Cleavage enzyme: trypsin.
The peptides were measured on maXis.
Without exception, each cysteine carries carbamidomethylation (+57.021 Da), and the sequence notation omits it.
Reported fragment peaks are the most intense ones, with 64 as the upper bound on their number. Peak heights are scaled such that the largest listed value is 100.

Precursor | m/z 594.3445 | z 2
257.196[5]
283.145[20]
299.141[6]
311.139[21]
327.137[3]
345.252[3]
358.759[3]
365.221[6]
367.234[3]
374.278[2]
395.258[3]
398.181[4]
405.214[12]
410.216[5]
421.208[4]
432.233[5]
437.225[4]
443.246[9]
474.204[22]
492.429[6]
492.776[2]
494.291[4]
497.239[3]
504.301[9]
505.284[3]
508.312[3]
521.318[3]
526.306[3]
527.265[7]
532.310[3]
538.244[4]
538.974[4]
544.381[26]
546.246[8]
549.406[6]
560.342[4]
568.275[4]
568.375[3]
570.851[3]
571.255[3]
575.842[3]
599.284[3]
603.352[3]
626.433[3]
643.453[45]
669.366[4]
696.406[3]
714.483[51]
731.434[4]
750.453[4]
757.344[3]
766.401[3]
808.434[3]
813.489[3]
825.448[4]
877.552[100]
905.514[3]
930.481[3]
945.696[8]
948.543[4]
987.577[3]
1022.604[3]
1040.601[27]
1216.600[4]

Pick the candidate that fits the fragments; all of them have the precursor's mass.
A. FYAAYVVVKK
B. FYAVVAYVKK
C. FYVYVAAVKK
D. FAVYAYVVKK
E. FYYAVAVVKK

Candidate E. Counting the matched b and y ions gives 4 for A, 4 for B, 4 for C, 2 for D and 8 for E.

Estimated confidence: very high
Peak assignments:
y2-H2O	257.196
a2	283.145
int YY-CO	299.141
b2	311.139
int YY	327.137
y3	374.278
int YAVA	405.214
b3	474.204
int YYAV	497.239
y5	544.381
y6-NH3	626.433
y6	643.453
y7	714.483
y8	877.552
y9	1040.601